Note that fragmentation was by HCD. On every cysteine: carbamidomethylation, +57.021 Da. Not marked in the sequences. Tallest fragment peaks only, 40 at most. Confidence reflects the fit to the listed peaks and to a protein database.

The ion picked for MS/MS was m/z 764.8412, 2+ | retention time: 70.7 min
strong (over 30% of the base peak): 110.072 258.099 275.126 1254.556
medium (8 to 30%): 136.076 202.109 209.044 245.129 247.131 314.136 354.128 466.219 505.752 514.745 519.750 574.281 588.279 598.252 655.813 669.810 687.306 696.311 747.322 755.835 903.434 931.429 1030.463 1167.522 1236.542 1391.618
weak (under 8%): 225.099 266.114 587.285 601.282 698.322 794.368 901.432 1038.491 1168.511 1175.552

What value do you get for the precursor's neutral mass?
1527.668 Da, from (m/z − 1.00728) × 2.

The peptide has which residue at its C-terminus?
D (aspartate).

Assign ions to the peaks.
354.128 → y3 +YGD
598.252 → y5 +PF
1030.463 → y8 +REF
1167.522 → y9 +H
1254.556 → y10 +S
1391.618 → y11 +H
696.311 → y11^2
275.126 → b2 +HH
931.429 → b7
466.219 → b7^2
514.745 → b8^2 +P
1175.552 → b9 +F
588.279 → b9^2
669.810 → b10^2 +Y
698.322 → b11^2 +G
1236.542 → y10-H2O
687.306 → y11-H2O^2
247.131 → a2
903.434 → a7
755.835 → p-H2O^2
225.099 → int(HS)
245.129 → int(FP)
110.072 → imm. H
136.076 → imm. Y

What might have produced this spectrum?
HHSHREFPFYGD, secure